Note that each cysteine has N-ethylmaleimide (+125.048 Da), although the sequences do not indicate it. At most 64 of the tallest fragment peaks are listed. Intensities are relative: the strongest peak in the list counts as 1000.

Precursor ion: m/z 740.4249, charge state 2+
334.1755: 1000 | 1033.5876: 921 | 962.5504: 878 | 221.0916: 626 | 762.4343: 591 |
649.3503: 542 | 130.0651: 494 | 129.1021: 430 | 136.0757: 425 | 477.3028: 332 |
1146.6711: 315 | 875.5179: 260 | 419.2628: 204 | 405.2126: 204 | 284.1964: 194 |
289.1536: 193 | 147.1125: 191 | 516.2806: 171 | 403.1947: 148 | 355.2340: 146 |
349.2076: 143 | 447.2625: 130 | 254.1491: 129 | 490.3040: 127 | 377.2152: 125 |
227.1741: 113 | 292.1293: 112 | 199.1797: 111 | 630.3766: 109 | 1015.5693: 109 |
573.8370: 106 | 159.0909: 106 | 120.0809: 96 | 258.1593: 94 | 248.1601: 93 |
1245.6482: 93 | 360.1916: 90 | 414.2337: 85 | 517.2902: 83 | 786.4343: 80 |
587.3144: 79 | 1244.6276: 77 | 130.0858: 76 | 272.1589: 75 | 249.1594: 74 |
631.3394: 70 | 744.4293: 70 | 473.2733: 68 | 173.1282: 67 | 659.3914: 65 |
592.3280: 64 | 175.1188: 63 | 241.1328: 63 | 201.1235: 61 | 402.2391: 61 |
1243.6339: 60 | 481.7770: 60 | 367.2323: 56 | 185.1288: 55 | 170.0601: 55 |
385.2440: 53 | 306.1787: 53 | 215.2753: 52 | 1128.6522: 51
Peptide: YGLLASILGDKTTK
Est. probability: 99%
Not ruled out: n/a
Molecular formula: C67H114N16O21 | Calculated mass: 1478.8344 Da | Bond coverage: 12 of 13 | Precursor neutral mass: 1478.835 Da | Residues the ladder does not order: Y1-G2
Matched peaks:
129.1021,y1-18
130.0858,y1-17
136.0757,immonium Y
147.1125,y1
173.1282,int(SI-28)
185.1288,int(LA)
199.1797,int(LL-28)
201.1235,int(SI)
221.0916,b2
227.1741,int(LL)
248.1601,y2
254.1491,int(LAS-18)
272.1589,int(LAS)
284.1964,int(GLL)
306.1787,a3
334.1755,b3
349.2076,y3
355.2340,int(GLLA)
385.2440,int(LLAS)
414.2337,int(LGDK)
419.2628,a4
447.2625,b4
477.3028,y4
481.7770,y9^2
573.8370,y11^2
587.3144,b6-18
592.3280,y5
630.3766,y12^2
631.3394,y6-18
649.3503,y6
744.4293,y7-18
762.4343,y7
875.5179,y8
962.5504,y9
1015.5693,y10-18
1033.5876,y10
1128.6522,y11-18
1146.6711,y11

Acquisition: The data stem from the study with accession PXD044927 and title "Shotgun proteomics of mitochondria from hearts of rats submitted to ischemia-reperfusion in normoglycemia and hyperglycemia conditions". Species sampled: Rattus norvegicus. The digesting enzyme was trypsin. Source instrument: Q Exactive HF.